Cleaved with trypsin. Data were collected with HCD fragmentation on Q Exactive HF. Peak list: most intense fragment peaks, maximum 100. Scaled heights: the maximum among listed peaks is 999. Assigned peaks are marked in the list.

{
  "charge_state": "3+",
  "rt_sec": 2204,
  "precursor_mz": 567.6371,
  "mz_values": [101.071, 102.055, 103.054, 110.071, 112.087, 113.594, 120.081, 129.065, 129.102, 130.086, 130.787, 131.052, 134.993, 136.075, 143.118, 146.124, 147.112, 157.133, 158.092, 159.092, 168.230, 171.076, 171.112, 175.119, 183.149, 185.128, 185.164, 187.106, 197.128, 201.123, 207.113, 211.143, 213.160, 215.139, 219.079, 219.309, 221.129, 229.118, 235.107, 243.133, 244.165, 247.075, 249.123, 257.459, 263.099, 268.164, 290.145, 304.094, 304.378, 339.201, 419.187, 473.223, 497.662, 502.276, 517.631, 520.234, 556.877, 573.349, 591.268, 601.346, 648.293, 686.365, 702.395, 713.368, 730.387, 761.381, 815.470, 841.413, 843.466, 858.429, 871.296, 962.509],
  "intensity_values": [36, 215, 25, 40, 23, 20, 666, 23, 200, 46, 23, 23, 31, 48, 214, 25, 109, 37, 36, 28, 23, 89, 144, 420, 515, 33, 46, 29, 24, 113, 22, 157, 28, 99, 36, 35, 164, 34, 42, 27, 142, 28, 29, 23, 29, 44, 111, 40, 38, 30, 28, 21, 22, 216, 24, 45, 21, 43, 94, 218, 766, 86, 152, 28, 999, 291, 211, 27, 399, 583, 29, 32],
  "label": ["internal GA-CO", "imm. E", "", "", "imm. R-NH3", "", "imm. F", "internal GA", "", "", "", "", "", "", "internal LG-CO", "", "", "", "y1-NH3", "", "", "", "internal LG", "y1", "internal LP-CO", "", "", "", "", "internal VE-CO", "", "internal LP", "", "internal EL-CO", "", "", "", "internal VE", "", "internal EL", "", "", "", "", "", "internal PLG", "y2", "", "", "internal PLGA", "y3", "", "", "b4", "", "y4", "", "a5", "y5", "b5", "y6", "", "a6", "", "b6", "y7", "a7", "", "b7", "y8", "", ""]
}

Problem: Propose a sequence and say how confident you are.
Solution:
1. RTPFVELPLGATEDR	near certain

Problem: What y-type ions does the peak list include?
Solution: y1, y2, y3, y4, y5, y6, y7 and y8.

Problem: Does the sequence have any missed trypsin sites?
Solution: 1; cleavage was missed after R1.